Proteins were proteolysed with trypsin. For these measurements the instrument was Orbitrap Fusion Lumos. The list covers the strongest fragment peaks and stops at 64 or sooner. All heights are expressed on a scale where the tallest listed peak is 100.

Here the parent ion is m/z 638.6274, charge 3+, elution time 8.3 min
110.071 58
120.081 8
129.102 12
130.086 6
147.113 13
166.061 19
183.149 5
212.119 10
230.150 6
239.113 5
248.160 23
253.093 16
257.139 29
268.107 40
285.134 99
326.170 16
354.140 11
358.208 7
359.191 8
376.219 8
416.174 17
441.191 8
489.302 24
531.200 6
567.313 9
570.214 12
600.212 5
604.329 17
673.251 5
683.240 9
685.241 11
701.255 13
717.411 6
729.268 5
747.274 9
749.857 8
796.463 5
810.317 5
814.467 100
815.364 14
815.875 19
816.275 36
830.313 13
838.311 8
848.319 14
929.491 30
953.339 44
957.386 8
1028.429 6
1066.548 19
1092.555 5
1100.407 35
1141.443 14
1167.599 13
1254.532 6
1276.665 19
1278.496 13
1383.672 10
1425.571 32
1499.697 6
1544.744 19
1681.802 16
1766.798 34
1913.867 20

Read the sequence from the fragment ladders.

With a charge of 3+, the precursor at m/z 638.6274 amounts to 1912.860 Da as a neutral molecule.

Stepping through the y ions from the C-terminus, beginning from water plus a proton (19.018):
y1 147.113: +128.095 = K
y2 248.160: +101.047 = T
y3 376.219: +128.059 = Q
y4 489.302: +113.083 = L/I
y5 604.329: +115.027 = D
y6 717.411: +113.082 = L/I
y7 814.467: +97.056 = P
y8 929.491: +115.024 = D
y9 1066.548: +137.057 = H
y10 1167.599: +101.051 = T
y12 1383.672: +216.073 = perhaps D + T, or E + S (order unknown)
y? 1766.798: +383.126 = unidentified residues
Gap from the last y ion to MH+: 147.07 = F

The b series is read from the N-terminus and starts from a proton (1.007):
b2 285.134: +284.127 = perhaps F + H (order unknown)
b3 416.174: +131.040 = M
b4 531.200: +115.026 = D
b6 747.274: +216.074 = perhaps D + T, or E + S (order unknown)
b7 848.319: +101.045 = T
b9 1100.407: +252.088 = perhaps D + H (order unknown)
b? 1425.571: +325.164 = unidentified residues

Given the precursor mass, the b ion at 285.134 and the y ion at 1766.798 break bonds that are 137.06 apart: H

Sequence with mass gaps: FHMD{216.074}THDPLDLQTK. Any L could be I.

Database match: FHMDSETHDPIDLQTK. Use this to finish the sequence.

SE accounts for the 216.074 gap (calc. 216.075).
Its calculated mass is 1912.863 Da, and the precursor gives 1912.860.

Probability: 99%
Labelled peaks: 814.467 (y7); 285.134 (b2); 110.071 (imm. H); 1100.407 (b9); 1766.798 (y15); 1425.571 (b12); 929.491 (y8); 257.139 (a2); 489.302 (y4); 248.160 (y2); 1913.867 (precursor); 1066.548 (y9); 604.329 (y5); 416.174 (b3); 326.170 (int DPI); 253.093 (int HD); 848.319 (b7); 147.113 (y1); 830.313 (b7-H2O); 1167.599 (y10); 129.102 (y1-H2O); 354.140 (int THD); 1383.672 (y12); 747.274 (b6); 567.313 (int PIDLQ); 359.191 (y3-NH3); 749.857 (y13 2+); 376.219 (y3); 120.081 (imm. F); 358.208 (y3-H2O); 717.411 (y6); 531.200 (b4); 130.086 (y1-NH3); 230.150 (y2-H2O); 239.113 (int TH); 729.268 (b6-H2O)